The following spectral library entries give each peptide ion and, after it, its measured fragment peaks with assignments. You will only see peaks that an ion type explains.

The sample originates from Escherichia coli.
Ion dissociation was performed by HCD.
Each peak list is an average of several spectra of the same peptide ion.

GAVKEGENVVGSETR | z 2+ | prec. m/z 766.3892
1176.547; 999 (y11)
1047.505; 899 (y10)
652.825; 854 (y12(2+))
549.262; 448 (y5)
757.876; 385 (precursor-NH3(2+))
757.385; 360 (precursor-H2O(2+))
485.272; 332 (b5)
648.332; 331 (y6)
861.442; 306 (y8)
702.360; 301 (y13(2+))
276.167; 295 (y2)
1304.648; 236 (y12)
228.171; 215 (internal VK)
228.134; 141 (b3)
747.403; 134 (y7)
175.119; 131 (y1)
671.334; 127 (b7)
171.113; 121 (internal AV)
990.484; 118 (y9)
467.260; 117 (b5-H2O)
356.230; 111 (b4)
983.508; 101 (b10)
884.450; 97 (b9)
644.319; 80 (y12-NH3(2+))
492.241; 72 (y4)
542.295; 71 (b6)
200.139; 66 (a3)
1158.544; 64 (y11-H2O)
737.879; 50 (y14(2+))
785.379; 47 (b8)
444.210; 42 (internal KEGE)
457.278; 42 (a5)
1029.491; 42 (y10-H2O)
643.821; 40 (y12-H2O(2+))
1256.604; 39 (b13)
357.219; 37 (internal VKE)
966.482; 36 (b10-NH3)
405.211; 35 (y3)
867.423; 35 (b9-NH3)
Confidence in the match: high, 99%

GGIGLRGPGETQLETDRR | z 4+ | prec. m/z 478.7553
562.295; 999 (b12(2+))
166.113; 845 (y2(2+))
175.119; 215 (y1)
543.288; 91 (y14(3+))
509.767; 88 (y8(2+))
679.835; 85 (y12(2+))
599.990; 85 (y16(3+))
274.151; 69 (y4(2+))
331.220; 65 (y2)
200.139; 62 (a3)
212.103; 55 (internal GPG)
659.311; 50 (y5-NH3)
228.134; 46 (b3)
602.800; 42 (y10(2+))
530.269; 39 (y4-NH3)
772.394; 39 (y6-NH3)
651.323; 35 (y11(2+))
505.593; 34 (y13(3+))
Confidence in the match: high, 99%

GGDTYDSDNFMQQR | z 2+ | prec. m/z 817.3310
175.119; 999 (y1)
136.075; 263 (Y immonium)
158.092; 220 (y1-NH3)
1140.470; 217 (y9)
1025.445; 183 (y8)
823.387; 170 (y6)
230.077; 134 (b3)
431.236; 125 (y3)
562.277; 107 (y4)
331.124; 106 (b4)
1303.531; 94 (y10)
709.345; 78 (y5)
303.176; 75 (y2)
938.409; 64 (y7)
313.113; 63 (b4-H2O)
115.050; 62 (b2)
286.150; 51 (y2-NH3)
Confidence in the match: high, 99%